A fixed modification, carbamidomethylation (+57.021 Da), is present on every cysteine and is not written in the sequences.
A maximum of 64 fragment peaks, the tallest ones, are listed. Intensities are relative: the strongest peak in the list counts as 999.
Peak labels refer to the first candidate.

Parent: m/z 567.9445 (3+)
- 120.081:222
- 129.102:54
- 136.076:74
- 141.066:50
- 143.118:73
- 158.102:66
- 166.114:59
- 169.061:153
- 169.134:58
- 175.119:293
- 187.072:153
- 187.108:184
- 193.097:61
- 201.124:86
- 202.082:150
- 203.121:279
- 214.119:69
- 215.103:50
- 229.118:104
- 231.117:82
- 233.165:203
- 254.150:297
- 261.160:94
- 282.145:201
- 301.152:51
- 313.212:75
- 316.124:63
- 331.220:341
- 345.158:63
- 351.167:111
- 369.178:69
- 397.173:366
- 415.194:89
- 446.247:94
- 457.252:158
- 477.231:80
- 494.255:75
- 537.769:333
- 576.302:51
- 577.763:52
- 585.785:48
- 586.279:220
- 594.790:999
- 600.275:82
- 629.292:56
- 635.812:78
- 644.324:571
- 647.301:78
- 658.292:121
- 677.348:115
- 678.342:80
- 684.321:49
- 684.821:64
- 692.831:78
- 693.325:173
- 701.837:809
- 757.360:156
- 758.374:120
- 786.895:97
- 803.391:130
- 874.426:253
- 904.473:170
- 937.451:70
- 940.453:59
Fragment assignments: 166.114 = y2^2 | 169.061 = b2-H2O | 175.119 = y1 | 187.072 = b2 | 187.108 = int(DV-CO) | 201.124 = int(ID-CO) | 202.082 = int(NS) | 214.119 = int(VN) | 215.103 = int(DV) | 229.118 = int(ID) | 282.145 = b3-H2O | 301.152 = int(VNS) | 313.212 = y2-H2O | 316.124 = int(NSN) | 331.220 = y2 | 397.173 = b4-H2O | 415.194 = int(VNSN) | 446.247 = y3 | 494.255 = y8^2 | 537.769 = y9^2 | 585.785 = y10-H2O^2 | 586.279 = y10-NH3^2 | 594.790 = y10^2 | 635.812 = y11-NH3^2 | 644.324 = y11^2 | 658.292 = y5-NH3 | 692.831 = y12-H2O^2 | 693.325 = y12-NH3^2 | 701.837 = y12^2 | 757.360 = y6-NH3 | 758.374 = y13^2 | 786.895 = y14^2
Proposed sequence: EGIDVNSNVVNDDRR (confidence 99%)
Mods: none
Chemical formula: C67H112N24O28
Monoisotopic mass: 1700.8078 Da
Matched intensity: 66%
Bond coverage: 10 of 14
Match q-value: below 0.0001
Neutral mass: 1700.812 Da

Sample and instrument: The peptides come from proteins digested with trypsin. Fragmentation technique: HCD.